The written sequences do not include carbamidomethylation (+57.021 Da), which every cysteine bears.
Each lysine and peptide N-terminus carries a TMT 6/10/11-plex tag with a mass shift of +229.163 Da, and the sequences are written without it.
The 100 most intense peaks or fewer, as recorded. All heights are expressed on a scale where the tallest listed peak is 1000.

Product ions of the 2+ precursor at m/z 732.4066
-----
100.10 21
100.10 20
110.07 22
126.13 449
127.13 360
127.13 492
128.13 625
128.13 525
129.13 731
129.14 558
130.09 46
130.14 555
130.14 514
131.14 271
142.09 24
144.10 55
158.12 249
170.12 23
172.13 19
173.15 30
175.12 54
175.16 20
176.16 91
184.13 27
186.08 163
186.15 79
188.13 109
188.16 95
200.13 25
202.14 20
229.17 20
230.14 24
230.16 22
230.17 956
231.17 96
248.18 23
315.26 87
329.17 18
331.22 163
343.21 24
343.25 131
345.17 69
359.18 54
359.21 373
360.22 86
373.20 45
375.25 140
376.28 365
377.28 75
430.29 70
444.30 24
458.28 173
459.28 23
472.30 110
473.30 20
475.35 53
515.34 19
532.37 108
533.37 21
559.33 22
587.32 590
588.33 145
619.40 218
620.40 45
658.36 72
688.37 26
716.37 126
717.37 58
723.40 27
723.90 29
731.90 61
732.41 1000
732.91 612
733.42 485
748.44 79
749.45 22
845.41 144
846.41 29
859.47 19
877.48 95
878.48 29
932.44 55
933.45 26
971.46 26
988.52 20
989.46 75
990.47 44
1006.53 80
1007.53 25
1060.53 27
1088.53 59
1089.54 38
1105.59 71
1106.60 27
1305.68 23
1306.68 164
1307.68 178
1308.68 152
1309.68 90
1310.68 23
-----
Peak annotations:
mz,ion
732.41,precursor^2
230.17,tag ion
129.13,tag reporter
128.13,tag reporter
732.91,precursor^2 isotope
587.32,b3
129.14,tag reporter
130.14,tag reporter
128.13,tag reporter
130.14,tag reporter
127.13,tag reporter
126.13,tag reporter
359.21,b1
376.28,y1
127.13,tag reporter
131.14,tag reporter
619.40,y4
458.28,b2
331.22,a1
588.33,b3 isotope
845.41,b5
716.37,b4
532.37,y3
231.17,tag ion isotope
877.48,y6
360.22,b1 isotope
1006.53,y7
748.44,y5
989.46,b7
377.28,y1 isotope
1105.59,y8
430.29,a2
1088.53,b8
717.37,b4 isotope
932.44,b6
475.35,y2
620.40,y4 isotope
990.47,b7 isotope
1089.54,b8 isotope
878.48,y6 isotope
723.90,precursor-H2O^2 isotope
846.41,b5 isotope
1060.53,a8
1106.60,y8 isotope
723.40,precursor-H2O^2
933.45,b6 isotope
688.37,a4
971.46,b7-H2O
1007.53,y7 isotope
459.28,b2 isotope
559.33,a3
749.45,y5 isotope
533.37,y3 isotope
988.52,y7-H2O
515.34,y3-NH3
859.47,y6-H2O
Sequence: EVEEESGVK
Estimated confidence: high
Molecular formula: C57[13C]8H108N12[15N]2O23 | Calculated mass: 1462.7921 Da | Precursor mass error: +4.5 ppm | Intensity explained: 78% | Cleavages seen: 8 of 8 | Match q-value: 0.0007 | Protein: NAD-capped RNA hydrolase NUDT12 (Nudt12, Q9DCN1) | Organism: Mus musculus | Precursor neutral mass: 1462.799 Da

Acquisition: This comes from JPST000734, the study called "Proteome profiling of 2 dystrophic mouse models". The biological material was derived from Mus musculus. Recorded for this sample: strain: C57BL/6 background; material: tibialis anterior muscle; health: mixed: healthy and Duchenne muscular dystrophy models; multiplexed genotypes: wild type, mdx, mdx52 (3 mice each); fraction: IEF fraction 25. Protein cleavage by trypsin. Instrument: Q Exactive, HCD.